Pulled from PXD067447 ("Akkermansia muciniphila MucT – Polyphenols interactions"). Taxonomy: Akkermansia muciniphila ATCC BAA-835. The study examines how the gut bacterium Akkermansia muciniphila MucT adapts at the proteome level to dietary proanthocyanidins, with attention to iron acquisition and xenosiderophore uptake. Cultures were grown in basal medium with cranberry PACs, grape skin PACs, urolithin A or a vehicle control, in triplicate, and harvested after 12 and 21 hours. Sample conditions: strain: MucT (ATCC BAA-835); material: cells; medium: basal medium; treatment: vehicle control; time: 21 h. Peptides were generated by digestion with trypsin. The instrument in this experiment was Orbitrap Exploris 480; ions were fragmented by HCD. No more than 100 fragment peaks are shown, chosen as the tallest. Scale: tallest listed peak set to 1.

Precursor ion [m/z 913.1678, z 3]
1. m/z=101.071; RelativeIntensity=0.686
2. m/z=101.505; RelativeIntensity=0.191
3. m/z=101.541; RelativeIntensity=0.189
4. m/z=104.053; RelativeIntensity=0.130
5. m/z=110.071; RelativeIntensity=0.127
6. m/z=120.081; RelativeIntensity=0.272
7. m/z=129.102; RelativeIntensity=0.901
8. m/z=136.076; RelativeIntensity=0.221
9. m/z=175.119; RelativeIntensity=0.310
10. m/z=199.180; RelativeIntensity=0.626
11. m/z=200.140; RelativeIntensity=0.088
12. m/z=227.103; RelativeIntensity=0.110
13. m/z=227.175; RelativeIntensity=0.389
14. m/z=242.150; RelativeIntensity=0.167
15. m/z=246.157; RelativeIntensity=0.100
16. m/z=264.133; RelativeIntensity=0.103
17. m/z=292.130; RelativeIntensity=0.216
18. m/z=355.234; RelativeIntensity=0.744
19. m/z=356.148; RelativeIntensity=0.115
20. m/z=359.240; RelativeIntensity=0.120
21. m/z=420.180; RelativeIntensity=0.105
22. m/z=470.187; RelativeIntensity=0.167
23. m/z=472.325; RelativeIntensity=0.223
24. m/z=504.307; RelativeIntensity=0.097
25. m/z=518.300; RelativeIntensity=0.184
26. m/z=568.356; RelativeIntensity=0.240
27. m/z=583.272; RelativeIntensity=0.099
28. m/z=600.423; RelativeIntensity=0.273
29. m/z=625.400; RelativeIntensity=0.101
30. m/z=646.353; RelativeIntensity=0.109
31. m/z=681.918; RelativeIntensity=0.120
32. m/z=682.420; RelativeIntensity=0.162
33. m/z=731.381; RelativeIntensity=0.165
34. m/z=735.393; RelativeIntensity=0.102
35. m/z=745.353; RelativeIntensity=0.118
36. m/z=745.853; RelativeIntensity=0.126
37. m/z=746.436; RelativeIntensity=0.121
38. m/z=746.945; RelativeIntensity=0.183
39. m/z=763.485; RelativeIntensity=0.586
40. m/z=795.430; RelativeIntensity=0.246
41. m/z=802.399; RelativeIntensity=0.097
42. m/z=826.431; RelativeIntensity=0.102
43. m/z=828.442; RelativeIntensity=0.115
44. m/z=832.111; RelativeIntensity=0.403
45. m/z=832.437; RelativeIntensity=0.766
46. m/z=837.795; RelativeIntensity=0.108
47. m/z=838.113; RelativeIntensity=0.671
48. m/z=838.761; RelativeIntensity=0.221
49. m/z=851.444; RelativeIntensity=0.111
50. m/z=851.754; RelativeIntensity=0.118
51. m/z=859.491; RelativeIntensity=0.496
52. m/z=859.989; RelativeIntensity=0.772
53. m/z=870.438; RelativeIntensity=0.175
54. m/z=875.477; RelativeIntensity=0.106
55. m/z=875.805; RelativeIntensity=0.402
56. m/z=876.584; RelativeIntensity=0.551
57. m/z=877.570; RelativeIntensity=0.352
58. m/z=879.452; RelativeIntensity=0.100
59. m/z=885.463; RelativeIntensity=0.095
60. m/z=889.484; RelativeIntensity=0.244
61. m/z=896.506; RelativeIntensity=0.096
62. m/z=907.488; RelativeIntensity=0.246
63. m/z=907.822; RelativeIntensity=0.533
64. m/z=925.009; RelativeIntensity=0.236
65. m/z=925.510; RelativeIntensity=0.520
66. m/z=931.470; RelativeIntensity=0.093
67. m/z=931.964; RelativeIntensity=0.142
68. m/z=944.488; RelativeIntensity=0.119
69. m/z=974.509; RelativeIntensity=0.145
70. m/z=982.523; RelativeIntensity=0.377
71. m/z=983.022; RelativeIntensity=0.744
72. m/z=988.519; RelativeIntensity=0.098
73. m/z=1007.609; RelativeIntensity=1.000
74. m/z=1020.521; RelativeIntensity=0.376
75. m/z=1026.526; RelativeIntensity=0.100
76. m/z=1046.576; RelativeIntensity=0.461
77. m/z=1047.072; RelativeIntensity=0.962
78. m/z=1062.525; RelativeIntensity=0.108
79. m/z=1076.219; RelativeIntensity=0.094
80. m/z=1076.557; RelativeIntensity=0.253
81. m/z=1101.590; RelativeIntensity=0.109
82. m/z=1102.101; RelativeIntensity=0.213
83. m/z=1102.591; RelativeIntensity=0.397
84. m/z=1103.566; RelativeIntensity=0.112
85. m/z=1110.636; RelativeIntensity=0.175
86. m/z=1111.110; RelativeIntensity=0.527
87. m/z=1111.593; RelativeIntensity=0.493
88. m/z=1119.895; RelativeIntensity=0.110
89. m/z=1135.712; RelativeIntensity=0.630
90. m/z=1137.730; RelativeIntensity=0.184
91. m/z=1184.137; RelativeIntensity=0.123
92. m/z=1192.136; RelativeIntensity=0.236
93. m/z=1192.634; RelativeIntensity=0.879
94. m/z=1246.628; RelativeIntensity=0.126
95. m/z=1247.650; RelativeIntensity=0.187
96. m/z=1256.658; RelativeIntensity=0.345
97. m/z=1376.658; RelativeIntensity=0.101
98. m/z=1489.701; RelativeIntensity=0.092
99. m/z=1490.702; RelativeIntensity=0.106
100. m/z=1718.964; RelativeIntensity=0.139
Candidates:
1. LLQYQKDMPEENIKMLYKLLAR	secure
PTMs: none | Formula: C124H205N31O34S2 | Calculated mass: 2736.4707 Da | Mass error: +4.0 ppm | Explained intensity: 55% | Bonds covered: 20 of 21 | Species: Akkermansia muciniphila | Precursor neutral mass: 2736.482 Da
What each peak is: immonium Q at 101.071, immonium M at 104.053, immonium Y at 136.076, y1 at 175.119, a2 at 199.180, b2 at 227.175, y2 at 246.157, b3 at 355.234, internal PEE at 356.148, y3 at 359.240, internal PEEN at 470.187, y4 at 472.325, y8 2+ at 504.307, b4 at 518.300, y9 2+ at 568.356, internal PEENI at 583.272, y5 at 600.423, b5 at 646.353, y11 2+ at 681.918, y11 2+ isotope at 682.420, b12 2+ at 745.353, b12 2+ isotope at 745.853, y12 2+ at 746.436, y6 at 763.485, y14 2+ at 859.491, y14 2+ isotope at 859.989, y21 3+ at 875.477, b7 at 889.484, precursor-NH3 3+ at 907.488, precursor-NH3 3+ isotope at 907.822, y15 2+ at 925.009, y15 2+ isotope at 925.510, b15 2+ at 931.470, b15 2+ isotope at 931.964, y16 2+ at 982.523, y16 2+ isotope at 983.022, y8 at 1007.609, b8 at 1020.521, y17 2+ at 1046.576, y17 2+ isotope at 1047.072, y18-H2O 2+ at 1101.590, y18-NH3 2+ at 1102.101, y9 at 1135.712, y19 2+ at 1192.136, b10 at 1246.628, y20-NH3 2+ at 1247.650, b12 at 1489.701, b12 isotope at 1490.702